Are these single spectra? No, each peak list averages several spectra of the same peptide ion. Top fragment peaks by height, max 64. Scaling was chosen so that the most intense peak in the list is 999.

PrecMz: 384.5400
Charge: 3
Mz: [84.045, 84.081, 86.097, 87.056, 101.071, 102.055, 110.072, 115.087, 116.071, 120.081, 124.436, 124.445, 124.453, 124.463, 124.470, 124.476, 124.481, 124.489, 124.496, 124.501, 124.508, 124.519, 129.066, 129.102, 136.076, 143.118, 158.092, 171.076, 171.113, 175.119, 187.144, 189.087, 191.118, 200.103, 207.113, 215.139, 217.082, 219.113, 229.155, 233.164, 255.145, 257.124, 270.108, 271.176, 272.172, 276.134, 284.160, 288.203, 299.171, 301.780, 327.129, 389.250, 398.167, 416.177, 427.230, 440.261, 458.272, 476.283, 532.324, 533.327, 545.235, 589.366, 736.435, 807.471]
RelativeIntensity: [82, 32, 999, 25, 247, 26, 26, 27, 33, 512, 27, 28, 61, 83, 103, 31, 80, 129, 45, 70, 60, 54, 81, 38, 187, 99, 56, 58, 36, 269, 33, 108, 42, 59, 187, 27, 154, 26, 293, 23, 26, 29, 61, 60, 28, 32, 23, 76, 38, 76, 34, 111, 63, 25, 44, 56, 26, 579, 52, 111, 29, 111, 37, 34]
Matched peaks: 175.119: y1 +R | 288.203: y2 +L | 389.250: y3 +T | 476.283: y4 +S | 589.366: y5 +I | 736.435: y6 +F | 807.471: y7 +A | 129.066: b2 +GA | 416.177: b5 +SEA | 158.092: y1-17 | 271.176: y2-17 | 458.272: y4-18 | 327.129: b4-18 | 398.167: b5-18 | 545.235: b6-18 | 101.071: a2 | 171.076: internal ST-18 | 187.144: internal TL-28 | 189.087: internal ST | 191.118: internal AF-28 | 215.139: internal TL | 217.082: internal SE | 219.113: internal AF | 84.045: imm(E-18) | 86.097: imm(L/I) | 102.055: imm(E) | 120.081: imm(F)
Hits:
1. GASEAFISTLR (confident)
Backbone bonds with an ion: 8 of 10; From protein: Ribosomal large subunit pseudouridine synthase D (rluD, P33643); Residues: 262-272; Organism: Escherichia coli; Stretches of unproven order: G1-A2, S3-E4

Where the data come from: The material is from Escherichia coli. Note that fragmentation was by HCD.